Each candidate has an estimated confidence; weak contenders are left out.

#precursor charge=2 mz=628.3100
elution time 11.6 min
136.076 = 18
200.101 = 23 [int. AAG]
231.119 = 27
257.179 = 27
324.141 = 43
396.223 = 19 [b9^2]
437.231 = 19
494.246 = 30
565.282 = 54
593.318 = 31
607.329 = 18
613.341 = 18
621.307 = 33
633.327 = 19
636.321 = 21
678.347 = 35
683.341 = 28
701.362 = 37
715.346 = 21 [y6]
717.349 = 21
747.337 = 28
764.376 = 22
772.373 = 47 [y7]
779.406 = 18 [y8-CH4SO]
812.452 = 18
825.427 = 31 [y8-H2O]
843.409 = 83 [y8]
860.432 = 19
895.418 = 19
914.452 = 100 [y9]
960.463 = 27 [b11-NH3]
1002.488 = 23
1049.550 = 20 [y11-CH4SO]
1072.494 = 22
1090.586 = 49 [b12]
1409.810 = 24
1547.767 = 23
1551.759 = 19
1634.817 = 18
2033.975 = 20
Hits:
1. AAAQAAGIHDAIM[Oxidation] (confident)
Molecular formula: C52H86N16O18S; Theoretical neutral mass: 1254.6027 Da; Error: +2.2 ppm; Bonds covered: 6 of 12; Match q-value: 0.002; Protein match: ATP-binding cassette sub-family B member 6 (ABCB6, Q9NP58); Location: 698-710

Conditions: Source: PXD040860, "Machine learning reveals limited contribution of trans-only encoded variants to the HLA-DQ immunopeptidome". Organism(s): Homo sapiens. Was there a digestion step? No, the peptides were measured without protease treatment. Acquisition instrument: TripleTOF 5600.